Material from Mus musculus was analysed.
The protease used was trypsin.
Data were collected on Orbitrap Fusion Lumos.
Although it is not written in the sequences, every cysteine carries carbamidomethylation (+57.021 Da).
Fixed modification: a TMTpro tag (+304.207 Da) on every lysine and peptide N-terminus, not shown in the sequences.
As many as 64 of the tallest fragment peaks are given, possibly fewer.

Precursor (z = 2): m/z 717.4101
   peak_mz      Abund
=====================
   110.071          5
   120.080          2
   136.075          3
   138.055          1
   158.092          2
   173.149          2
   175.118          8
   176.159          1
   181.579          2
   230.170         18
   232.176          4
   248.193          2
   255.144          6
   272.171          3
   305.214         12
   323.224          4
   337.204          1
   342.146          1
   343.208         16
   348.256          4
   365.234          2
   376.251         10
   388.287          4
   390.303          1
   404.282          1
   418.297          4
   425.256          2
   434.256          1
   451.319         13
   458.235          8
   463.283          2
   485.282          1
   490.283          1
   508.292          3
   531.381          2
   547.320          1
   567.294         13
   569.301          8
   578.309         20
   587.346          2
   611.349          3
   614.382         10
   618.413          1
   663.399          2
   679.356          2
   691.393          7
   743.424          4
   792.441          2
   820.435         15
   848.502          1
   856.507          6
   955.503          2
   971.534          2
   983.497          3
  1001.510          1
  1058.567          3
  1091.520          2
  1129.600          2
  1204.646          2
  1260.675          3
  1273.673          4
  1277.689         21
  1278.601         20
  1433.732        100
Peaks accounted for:
y(1) +K	451.319
y(2) +Y	614.382
y(3) +E	743.424
y(4) +L	856.507
y(5) +D	971.534
y(6) +S	1058.567
b(1) +A	376.251
b(2) +S	463.283
b(3) +D	578.309
b(4) +L	691.393
b(5) +E	820.435
b(6) +Y	983.497
a(1)	348.256
a(4)	663.399
a(5)	792.441
a(6)	955.503
immonium Y	136.075
cleaved tag	305.214
Leading candidate: ASDLEYK (prob. 0.99)
PTMs: only the fixed ones
Calculated monoisotopic mass: 1432.8059 Da
Precursor error: -0.2 ppm
Explained intensity: 29%
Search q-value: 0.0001
From protein: U3 small nucleolar RNA-associated protein 6 homolog (Utp6, Q8VCY6)
Residues: 37-43
Species: Mus musculus
Observed mass: 1432.806 Da
Order taken from the database: none